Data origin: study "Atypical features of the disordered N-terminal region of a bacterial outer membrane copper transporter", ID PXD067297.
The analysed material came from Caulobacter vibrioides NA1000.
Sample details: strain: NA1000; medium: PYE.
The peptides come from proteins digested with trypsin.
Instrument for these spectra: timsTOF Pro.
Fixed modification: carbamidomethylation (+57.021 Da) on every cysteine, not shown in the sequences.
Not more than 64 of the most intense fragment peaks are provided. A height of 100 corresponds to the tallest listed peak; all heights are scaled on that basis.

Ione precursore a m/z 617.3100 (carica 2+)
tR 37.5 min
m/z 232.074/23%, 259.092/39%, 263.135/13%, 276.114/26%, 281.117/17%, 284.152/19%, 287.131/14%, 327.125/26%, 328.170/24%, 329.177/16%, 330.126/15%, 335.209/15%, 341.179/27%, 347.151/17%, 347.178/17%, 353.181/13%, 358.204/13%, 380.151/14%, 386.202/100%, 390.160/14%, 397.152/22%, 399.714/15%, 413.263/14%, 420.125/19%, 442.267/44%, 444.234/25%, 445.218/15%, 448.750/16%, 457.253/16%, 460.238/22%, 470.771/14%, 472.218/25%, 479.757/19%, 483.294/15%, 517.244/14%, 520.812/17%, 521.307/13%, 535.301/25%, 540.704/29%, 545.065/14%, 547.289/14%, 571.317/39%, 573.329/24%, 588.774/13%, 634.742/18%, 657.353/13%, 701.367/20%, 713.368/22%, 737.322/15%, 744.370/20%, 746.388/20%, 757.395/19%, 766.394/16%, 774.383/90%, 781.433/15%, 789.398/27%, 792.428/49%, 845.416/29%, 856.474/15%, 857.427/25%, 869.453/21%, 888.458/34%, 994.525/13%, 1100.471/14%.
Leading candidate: VSGAAMSGLLAQE
Confidence: 99%
Elemental formula: C51H88N14O19S
Monoisotopic mass: 1232.6071 Da
Matched intensity: 28%
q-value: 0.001
Protein match: Methyltransferase (CCNA_01246, A0A0H3C7H4)
Assignments:
m/z 232.074/23% = n/a, 259.092/39% = y2-NH3, 263.135/13% = n/a, 276.114/26% = y2, 281.117/17% = n/a, 284.152/19% = n/a, 287.131/14% = n/a, 327.125/26% = n/a, 328.170/24% = n/a, 329.177/16% = n/a, 330.126/15% = y3-NH3, 335.209/15% = n/a, 341.179/27% = n/a, 347.151/17% = y3, 347.178/17% = n/a, 353.181/13% = n/a, 358.204/13% = a5, 380.151/14% = n/a, 386.202/100% = b5, 390.160/14% = n/a, 397.152/22% = n/a, 399.714/15% = n/a, 413.263/14% = n/a, 420.125/19% = n/a, 442.267/44% = n/a, 444.234/25% = n/a, 445.218/15% = n/a, 448.750/16% = n/a, 457.253/16% = n/a, 460.238/22% = y4, 470.771/14% = n/a, 472.218/25% = n/a, 479.757/19% = n/a, 483.294/15% = n/a, 517.244/14% = b6, 520.812/17% = n/a, 521.307/13% = n/a, 535.301/25% = n/a, 540.704/29% = n/a, 545.065/14% = n/a, 547.289/14% = n/a, 571.317/39% = n/a, 573.329/24% = y5, 588.774/13% = n/a, 634.742/18% = n/a, 657.353/13% = n/a, 701.367/20% = n/a, 713.368/22% = n/a, 737.322/15% = n/a, 744.370/20% = n/a, 746.388/20% = a9, 757.395/19% = n/a, 766.394/16% = n/a, 774.383/90% = b9, 781.433/15% = n/a, 789.398/27% = n/a, 792.428/49% = n/a, 845.416/29% = n/a, 856.474/15% = n/a, 857.427/25% = n/a, 869.453/21% = b10-H2O, 888.458/34% = n/a, 994.525/13% = n/a, 1100.471/14% = n/a.